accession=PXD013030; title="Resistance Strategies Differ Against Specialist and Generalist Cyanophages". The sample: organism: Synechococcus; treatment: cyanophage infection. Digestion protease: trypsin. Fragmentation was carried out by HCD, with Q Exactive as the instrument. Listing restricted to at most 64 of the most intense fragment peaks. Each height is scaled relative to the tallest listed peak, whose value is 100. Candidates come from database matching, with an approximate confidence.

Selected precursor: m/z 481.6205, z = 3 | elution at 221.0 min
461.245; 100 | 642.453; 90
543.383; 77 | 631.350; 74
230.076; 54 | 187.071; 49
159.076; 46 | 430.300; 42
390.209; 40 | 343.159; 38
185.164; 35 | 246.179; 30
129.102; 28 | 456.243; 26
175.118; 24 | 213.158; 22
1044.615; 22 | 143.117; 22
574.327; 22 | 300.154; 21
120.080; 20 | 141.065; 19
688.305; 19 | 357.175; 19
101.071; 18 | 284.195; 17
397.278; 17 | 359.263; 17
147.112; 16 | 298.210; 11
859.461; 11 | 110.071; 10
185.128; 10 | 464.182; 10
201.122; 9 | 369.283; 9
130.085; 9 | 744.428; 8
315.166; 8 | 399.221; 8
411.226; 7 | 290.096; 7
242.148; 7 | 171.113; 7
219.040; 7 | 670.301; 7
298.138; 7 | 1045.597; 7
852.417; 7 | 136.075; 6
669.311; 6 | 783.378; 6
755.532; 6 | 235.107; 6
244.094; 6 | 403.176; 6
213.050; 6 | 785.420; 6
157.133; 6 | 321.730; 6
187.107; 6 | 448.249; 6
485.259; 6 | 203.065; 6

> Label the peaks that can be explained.
y1 147.11
y2 246.18
y3 359.26
y4 430.30
y5 543.38
y6 642.45
y6^2 321.73
y7 755.53
y10 1044.62
b2 187.07
b3 300.15
b4 399.22
b7 688.31
y1-H2O 129.10
y1-NH3 130.09
b7-H2O 670.30
b8-H2O 783.38
a2 159.08
int(VLA) 284.20
int(SDS) 290.10
int(LAI) 298.21
int(LVLA) 397.28
int(SDSL) 403.18

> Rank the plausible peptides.
GELVSDSLVLAIVK (99%)

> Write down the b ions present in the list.
b2, b3, b4 and b7.